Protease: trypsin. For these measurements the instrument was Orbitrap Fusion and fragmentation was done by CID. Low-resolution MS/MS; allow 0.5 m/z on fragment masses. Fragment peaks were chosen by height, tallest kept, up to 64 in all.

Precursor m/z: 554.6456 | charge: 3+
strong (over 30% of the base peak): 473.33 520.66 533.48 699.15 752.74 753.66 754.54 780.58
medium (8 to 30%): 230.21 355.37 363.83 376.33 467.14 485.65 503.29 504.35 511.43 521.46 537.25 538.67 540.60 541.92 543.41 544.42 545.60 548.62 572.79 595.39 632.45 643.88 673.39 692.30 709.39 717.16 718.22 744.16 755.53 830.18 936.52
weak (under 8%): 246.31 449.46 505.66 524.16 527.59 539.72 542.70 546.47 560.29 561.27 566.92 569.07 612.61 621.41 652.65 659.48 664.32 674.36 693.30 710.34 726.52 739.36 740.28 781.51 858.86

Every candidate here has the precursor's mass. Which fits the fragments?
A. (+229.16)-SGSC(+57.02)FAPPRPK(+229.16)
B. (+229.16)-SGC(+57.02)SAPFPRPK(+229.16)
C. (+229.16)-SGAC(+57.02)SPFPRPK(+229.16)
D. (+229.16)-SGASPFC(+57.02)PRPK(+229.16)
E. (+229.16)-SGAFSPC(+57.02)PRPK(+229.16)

(+229.16)-SGC(+57.02)SAPFPRPK(+229.16), listed as B. How many b and y ions match? 10 for A, 12 for B, 10 for C, 8 for D and 8 for E.

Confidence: confident
Explained peaks: 363.83 y4^2 | 376.33 y1 | 473.33 y2 | 595.39 b9^2 | 621.41 b4 | 643.88 b10^2 | 673.39 y10^2 | 692.30 b5 | 693.30 b5+i | 709.39 y4-NH3 | 710.34 y4-NH3+i | 726.52 y4 | 936.52 b7